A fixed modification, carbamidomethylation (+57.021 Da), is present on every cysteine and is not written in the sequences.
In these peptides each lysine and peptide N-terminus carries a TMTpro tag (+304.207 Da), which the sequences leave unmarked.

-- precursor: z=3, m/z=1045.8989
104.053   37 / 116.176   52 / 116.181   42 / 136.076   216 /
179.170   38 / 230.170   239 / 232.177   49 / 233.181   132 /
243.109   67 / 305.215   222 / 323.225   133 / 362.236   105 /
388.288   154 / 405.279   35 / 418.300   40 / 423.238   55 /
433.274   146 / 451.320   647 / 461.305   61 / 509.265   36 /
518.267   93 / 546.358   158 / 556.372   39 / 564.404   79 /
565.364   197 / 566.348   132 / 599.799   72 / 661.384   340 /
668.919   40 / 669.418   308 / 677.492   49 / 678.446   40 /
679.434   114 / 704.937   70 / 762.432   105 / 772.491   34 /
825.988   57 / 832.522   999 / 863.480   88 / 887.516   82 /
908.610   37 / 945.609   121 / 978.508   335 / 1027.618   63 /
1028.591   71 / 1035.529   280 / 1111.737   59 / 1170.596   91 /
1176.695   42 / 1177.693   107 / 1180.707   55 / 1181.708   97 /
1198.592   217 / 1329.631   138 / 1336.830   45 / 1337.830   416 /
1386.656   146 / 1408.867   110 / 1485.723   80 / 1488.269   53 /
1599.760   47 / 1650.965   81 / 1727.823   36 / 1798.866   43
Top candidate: GALDTTDGYMGVNQAPEKLDK
Chance of being right: 99%
Next best: none found
Mods: only the fixed ones; Matched intensity: 61%; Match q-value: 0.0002
Peak labels:
  104.053 Imm-M
  136.076 Imm-Y
  243.109 internal NQ
  305.215 intact tag
  362.236 b1
  405.279 a2
  433.274 b2
  451.320 y1
  546.358 b3
  556.372 y4++
  566.348 y2
  661.384 b4
  669.418 y6++
  679.434 y3
  704.937 y7++
  762.432 b5
  772.491 internal PEKL
  825.988 y9++
  863.480 b6
  887.516 internal PEKLD
  978.508 b7
  1035.529 b8
  1111.737 y4
  1170.596 a9
  1198.592 b9
  1329.631 b10
  1337.830 y6
  1386.656 b11
  1408.867 y7
  1485.723 b12
  1599.760 b13
  1650.965 y9
  1727.823 b14
  1798.866 b15

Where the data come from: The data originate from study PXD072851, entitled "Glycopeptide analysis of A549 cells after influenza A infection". Sample conditions: organism: Homo sapiens; influenza A virus; strain: A549; material: cells; fraction: F13. Proteins were subjected to digestion with trypsin. Fragmentation technique: HCD.